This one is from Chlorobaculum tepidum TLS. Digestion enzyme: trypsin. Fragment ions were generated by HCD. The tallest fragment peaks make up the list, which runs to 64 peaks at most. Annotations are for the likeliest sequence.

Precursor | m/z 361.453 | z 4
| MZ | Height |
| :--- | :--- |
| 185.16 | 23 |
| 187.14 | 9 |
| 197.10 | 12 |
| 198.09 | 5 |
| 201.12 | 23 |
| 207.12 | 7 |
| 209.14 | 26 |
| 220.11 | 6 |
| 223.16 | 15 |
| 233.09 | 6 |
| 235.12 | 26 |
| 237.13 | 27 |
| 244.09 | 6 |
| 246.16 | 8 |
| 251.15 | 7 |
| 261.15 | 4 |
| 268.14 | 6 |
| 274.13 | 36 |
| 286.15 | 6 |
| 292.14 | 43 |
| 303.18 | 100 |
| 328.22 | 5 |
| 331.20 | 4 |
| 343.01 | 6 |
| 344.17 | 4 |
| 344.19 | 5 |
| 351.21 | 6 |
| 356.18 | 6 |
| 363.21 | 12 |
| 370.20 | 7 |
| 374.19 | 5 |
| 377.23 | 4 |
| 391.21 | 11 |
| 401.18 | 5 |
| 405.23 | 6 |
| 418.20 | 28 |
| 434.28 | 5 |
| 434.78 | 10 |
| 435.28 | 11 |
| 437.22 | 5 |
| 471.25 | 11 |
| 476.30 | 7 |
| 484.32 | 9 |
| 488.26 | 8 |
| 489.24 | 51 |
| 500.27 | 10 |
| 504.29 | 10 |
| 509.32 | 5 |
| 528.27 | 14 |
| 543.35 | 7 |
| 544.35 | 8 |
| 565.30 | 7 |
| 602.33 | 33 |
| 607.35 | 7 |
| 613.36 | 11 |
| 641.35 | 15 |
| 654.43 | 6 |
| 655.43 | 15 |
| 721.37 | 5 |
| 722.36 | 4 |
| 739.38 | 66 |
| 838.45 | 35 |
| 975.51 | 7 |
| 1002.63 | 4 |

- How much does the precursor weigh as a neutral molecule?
  Evaluating 4 × (m/z − 1.00728) gives 1441.783 Da.

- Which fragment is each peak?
  246.16 y2, 303.18 y3, 418.20 y4, 489.24 y5, 602.33 y6, 739.38 y7, 370.20 y7^2, 838.45 y8, 975.51 y9, 488.26 y9^2, 565.30 y11^2, 201.12 b2, 286.15 y3-NH3, 401.18 y4-NH3, 721.37 y7-H2O, 722.36 y7-NH3, 528.27 y10-NH3^2, 504.29 b10-H2O^2, 207.12 internal-PH-CO, 209.14 internal-HV-CO, 223.16 internal-HI-CO, 235.12 internal-PH, 237.13 internal-HV, 244.09 internal-ADG, 251.15 internal-HI, 292.14 internal-GPH, 374.19 internal-HVH, 391.21 internal-GPHV, 405.23 internal-IGPH, 437.22 internal-HIAD, 471.25 internal-PHVH

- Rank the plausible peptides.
  TVIGPHVHIADGAR [99%]

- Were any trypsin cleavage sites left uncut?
  Missed sites: 0.